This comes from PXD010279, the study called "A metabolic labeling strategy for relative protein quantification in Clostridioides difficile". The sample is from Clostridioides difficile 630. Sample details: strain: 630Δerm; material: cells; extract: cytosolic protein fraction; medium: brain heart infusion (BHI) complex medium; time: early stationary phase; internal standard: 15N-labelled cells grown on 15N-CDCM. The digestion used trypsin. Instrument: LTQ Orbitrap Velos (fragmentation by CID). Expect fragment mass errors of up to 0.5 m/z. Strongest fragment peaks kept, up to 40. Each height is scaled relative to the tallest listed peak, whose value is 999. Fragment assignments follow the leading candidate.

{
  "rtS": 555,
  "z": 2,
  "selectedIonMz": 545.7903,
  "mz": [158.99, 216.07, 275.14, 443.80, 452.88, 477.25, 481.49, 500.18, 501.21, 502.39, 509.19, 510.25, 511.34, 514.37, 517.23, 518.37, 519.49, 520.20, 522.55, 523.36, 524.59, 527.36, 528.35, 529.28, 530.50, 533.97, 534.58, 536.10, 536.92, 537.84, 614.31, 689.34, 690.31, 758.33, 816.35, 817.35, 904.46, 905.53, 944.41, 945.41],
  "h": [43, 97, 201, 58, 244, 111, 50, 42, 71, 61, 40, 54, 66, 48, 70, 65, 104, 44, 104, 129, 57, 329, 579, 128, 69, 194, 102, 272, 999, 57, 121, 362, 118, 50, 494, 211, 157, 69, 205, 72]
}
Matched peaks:
275.14	y2+ +KK
477.25	y4+ +SD
689.34	y6+ +PD
904.46	y8+ +SK
452.88	y8++
614.31	b6+
816.35	b8+ +SD
944.41	b9+ +K
443.80	y8-H2O++
158.99	a2+
536.92	parent-H2O++
690.31	y6+ 13C
905.53	y8+ 13C
945.41	b9+ 13C
What it could be: {"SVSKPDSDKK": "99%"}
Modified residues: none
Theoretical neutral mass: 1089.5666 Da
Error: -0.5 ppm
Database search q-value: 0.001
From protein: Cell surface protein cwp84 (cwp84, Q183M1)
Protein's organism: Clostridioides difficile
Precursor neutral mass: 1089.566 Da